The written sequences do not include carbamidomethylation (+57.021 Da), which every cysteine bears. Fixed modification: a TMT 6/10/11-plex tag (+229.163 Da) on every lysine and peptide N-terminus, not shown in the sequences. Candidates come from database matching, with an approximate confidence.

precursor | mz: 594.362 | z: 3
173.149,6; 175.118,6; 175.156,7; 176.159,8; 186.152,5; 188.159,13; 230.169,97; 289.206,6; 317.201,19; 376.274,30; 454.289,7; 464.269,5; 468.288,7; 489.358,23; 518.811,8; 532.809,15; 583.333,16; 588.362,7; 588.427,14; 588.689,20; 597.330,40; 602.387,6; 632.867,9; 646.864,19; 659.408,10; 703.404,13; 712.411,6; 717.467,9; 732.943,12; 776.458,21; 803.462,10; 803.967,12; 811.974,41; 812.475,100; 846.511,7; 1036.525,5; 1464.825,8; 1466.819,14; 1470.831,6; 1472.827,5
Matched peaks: 376.274 y1 +K, 489.358 y2 +L, 588.427 y3 +V, 717.467 y4 +E, 846.511 y5 +E, 602.387 y6++ +K, 659.408 y7++ +N, 732.943 y8++ +F, 317.201 b1 +S, 464.269 b2 +F, 468.288 b4++ +NK, 532.809 b5++ +E, 597.330 b6++ +E, 646.864 b7++ +V, 703.404 b8++ +L, 289.206 a1, 588.362 precursor-H2O+++, 588.689 precursor-NH3+++, 230.169 whole tag
First choice: SFNKEEVLK
Probability: 99%
Other contenders: -
Modifications: only the fixed ones
Share of listed intensity explained: 53%
Cleavages seen: 8 of 8
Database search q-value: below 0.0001
Observed mass: 1780.064 Da
Order taken from the database: none

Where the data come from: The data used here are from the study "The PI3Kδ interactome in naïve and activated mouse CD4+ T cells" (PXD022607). Sample species: Mus musculus. The sample: material: CD4+ T cell blasts; extract: streptavidin affinity purification; mixed: p110δ-AviTag vs control pull-down, unstimulated vs TCR-stimulated. The digestion used trypsin. Acquisition details: instrument Q Exactive Plus, fragmentation HCD.